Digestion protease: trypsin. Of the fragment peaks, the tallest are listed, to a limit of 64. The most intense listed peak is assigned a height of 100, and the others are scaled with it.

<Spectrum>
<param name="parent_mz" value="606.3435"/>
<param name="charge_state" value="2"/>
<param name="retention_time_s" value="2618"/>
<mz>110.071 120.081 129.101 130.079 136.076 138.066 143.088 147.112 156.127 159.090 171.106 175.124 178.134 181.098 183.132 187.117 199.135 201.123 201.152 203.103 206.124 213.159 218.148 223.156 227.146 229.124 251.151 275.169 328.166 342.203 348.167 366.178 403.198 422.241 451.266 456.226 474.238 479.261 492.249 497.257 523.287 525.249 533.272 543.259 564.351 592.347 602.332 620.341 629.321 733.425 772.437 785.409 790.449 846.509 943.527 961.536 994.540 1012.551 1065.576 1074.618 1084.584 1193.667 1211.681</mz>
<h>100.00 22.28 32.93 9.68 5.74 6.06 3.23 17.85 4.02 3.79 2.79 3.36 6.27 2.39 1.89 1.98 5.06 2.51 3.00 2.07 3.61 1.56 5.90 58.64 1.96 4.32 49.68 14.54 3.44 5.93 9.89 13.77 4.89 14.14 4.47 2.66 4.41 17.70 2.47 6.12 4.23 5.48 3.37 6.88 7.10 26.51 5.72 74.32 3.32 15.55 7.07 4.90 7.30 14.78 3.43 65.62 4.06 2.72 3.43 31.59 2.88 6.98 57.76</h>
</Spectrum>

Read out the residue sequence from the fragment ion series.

Precursor neutral mass is 1210.672 Da (m/z 606.3435, charge state 2+).

y series, read from the C-terminus, beginning at water plus a proton (19.018):
y1 147.112: +128.094 = K
y2 218.148: +71.036 = A
y3 275.169: +57.021 = G
y4 422.241: +147.072 = F
y5 523.287: +101.046 = T
y6 620.341: +97.054 = P
y7 733.425: +113.084 = L/I
y8 846.509: +113.084 = L/I
y9 961.536: +115.027 = D
y10 1074.618: +113.082 = L/I
Remaining mass between the last y ion and MH+: 137.06 = H

Series: b; read from: N-terminus; start: a proton (1.007):
b2 251.151: +250.144 = tentatively H + L/I, order unknown
b3 366.178: +115.027 = D
b4 479.261: +113.083 = L/I
b5 592.347: +113.086 = L/I
b7 790.449: +198.102 = tentatively P + T, order unknown
b9 994.540: +204.091 = tentatively F + G, order unknown
b10 1065.576: +71.036 = A
Taking water and the last b ion from MH+ leaves 128.09 = K

Matched peptide: HLDLLPTFGAK. Calculated mass: 1210.671 Da. The mass differences alone cannot distinguish L from I.

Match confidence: 0.99
Matched peaks:
- y1, 147.112
- y2, 218.148
- y3, 275.169
- y4, 422.241
- y5, 523.287
- y6, 620.341
- y7, 733.425
- y8, 846.509
- y9, 961.536
- y10, 1074.618
- b2, 251.151
- b3, 366.178
- b4, 479.261
- b5, 592.347
- b7, 790.449
- b9, 994.540
- b10, 1065.576
- y1-H2O, 129.101
- y2-NH3, 201.123
- y6-H2O, 602.332
- y9-H2O, 943.527
- b3-H2O, 348.167
- b7-H2O, 772.437
- a2, 223.156
- a4, 451.266
- a5, 564.351
- parent, 1211.681
- internal LDL, 342.203
- internal PTFG, 403.198
- internal PTFGA, 474.238
- H immonium, 110.071
- F immonium, 120.081